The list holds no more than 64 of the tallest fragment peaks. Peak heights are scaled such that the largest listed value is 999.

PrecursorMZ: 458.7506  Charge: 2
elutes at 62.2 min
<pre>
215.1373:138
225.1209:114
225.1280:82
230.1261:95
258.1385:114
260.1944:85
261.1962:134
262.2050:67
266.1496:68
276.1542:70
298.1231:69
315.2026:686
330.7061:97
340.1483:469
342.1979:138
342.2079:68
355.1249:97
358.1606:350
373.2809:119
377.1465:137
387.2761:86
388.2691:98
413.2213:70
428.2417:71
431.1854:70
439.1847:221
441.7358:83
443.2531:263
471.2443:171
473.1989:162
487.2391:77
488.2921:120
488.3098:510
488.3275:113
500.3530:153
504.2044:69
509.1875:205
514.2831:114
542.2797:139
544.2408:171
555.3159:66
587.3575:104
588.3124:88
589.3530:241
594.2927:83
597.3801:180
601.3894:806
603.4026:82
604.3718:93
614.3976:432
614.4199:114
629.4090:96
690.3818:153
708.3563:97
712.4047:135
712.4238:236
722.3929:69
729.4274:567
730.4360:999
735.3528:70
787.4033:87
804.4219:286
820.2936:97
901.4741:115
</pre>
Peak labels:
260.1944,y2+
373.2809,y3+
488.3098,y4+
601.3894,y5+
730.4360,y6+
712.4238,y6-H2O+
340.1483,int ELD-H2O
358.1606,int ELD
471.2443,int ELDI
Interpretation: DAELDIIK [99%]
Modifications: none
Formula: C40H69N9O15
Intensity explained: 33%
From protein: Cytochrome c oxidase assembly protein cox16, mitochondrial (cox16, Q9UTK1)
Observed mass: 915.487 Da
Order not fixed by the main ion series: D1-A2, I7-K8

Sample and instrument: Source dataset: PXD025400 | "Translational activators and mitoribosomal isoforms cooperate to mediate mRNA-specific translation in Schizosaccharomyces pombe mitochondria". Sample: Schizosaccharomyces pombe 927. Conditions of this sample: material: mitochondria; extract: anti-cMyc immunoprecipitate. The sample was digested using trypsin. Run on timsTOF Pro.